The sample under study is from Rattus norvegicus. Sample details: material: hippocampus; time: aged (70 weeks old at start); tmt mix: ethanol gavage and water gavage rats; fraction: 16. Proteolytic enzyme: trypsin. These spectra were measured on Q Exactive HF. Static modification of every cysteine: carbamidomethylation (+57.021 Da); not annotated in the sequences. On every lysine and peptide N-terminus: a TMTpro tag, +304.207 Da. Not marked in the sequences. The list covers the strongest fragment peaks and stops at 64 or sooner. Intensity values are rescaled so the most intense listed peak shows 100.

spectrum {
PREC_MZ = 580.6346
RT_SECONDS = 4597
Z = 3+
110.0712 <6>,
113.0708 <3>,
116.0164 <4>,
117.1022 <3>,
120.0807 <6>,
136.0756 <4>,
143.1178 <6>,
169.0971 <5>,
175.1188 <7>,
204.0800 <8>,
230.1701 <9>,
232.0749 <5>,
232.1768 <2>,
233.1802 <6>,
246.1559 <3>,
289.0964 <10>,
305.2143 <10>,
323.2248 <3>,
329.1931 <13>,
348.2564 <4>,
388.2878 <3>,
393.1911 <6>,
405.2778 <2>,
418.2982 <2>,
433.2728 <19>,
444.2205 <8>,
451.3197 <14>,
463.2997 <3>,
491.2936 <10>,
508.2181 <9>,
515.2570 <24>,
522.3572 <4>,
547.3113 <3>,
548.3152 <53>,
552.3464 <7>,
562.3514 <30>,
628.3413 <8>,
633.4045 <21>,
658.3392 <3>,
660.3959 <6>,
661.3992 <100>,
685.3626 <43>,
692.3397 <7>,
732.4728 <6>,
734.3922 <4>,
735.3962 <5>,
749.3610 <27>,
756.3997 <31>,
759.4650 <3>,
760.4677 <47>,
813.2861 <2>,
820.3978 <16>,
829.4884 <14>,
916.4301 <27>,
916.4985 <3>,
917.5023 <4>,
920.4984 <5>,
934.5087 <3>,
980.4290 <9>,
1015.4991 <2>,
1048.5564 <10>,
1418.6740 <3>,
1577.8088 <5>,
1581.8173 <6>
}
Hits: {"WGLVCAGLADM[+15.9949]AR": 0.99}
Chemical formula: C69[13C]7H123N19[15N]2O21S2
Calculated monoisotopic mass: 1738.8819 Da
Precursor mass error: +0.0 ppm
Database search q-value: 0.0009
Protein match: Mitochondrial pyruvate carrier 2 (Mpc2, P38718)
Location: 50-62
Taxon: Rattus norvegicus
Measured neutral mass: 1738.882 Da
Annotation: y1 (175.1188), y2 (246.1559), y3 (393.1911), y4 (508.2181), y6 (692.3397), y7 (749.3610), y8 (820.3978), y9 (980.4290), b1 (491.2936), b2 (548.3152), b3 (661.3992), b4 (760.4677), b5 (920.4984), b7 (1048.5564), y3-CH4SO (329.1931), y4-CH4SO (444.2205), y5-CH4SO (515.2570), y6-CH4SO (628.3413), y7-CH4SO (685.3626), y8-CH4SO (756.3997), y9-CH4SO (916.4301), y10-CH4SO (1015.4991), a1 (463.2997), a3 (633.4045), a4 (732.4728), int(CA-CO) (204.0800), int(CA) (232.0749), int(CAG) (289.0964), whole tag (305.2143)